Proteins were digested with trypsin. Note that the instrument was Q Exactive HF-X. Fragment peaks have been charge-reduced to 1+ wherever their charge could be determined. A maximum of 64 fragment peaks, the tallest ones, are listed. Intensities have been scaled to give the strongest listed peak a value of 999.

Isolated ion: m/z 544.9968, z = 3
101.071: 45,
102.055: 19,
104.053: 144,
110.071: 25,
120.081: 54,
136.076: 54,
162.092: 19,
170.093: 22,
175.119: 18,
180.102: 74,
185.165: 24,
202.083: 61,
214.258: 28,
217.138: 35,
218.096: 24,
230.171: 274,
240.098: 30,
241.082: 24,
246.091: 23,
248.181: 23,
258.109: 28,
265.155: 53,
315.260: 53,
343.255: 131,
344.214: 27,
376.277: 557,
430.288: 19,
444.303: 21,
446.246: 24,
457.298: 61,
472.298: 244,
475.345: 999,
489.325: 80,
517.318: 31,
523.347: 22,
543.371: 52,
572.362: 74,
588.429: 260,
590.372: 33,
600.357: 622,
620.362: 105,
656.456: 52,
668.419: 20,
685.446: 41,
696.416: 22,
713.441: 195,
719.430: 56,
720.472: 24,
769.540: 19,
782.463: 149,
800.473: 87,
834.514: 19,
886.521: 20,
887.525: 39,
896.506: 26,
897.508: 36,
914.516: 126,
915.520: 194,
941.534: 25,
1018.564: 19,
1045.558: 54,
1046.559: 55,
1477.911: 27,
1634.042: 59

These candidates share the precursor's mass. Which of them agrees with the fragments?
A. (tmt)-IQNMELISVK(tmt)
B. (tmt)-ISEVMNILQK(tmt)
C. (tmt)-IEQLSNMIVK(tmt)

C
Counting the matched b and y ions gives 3 for A, 3 for B and 11 for C.

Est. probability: 0.99
Fragment assignments:
y2 475.345
b3 600.357
y1 376.277
whole tag 230.171
y3 588.429
b2 472.298
b4 713.441
b5-H2O 782.463
M immonium 104.053
b1 343.255
b6 914.516
b5 800.473
a3 572.362
internal SN 202.083
b7 13C 1046.559
b7 1045.558
a1 315.260
Q immonium 101.071
a4 685.446
y7(2+) 517.318
internal EQ-H2O 240.098
internal EQ 258.109
b6-H2O 896.506
internal NM-CO 218.096
internal NM 246.091
b4-NH3 696.416
a2 444.303
a6 886.521
E immonium 102.055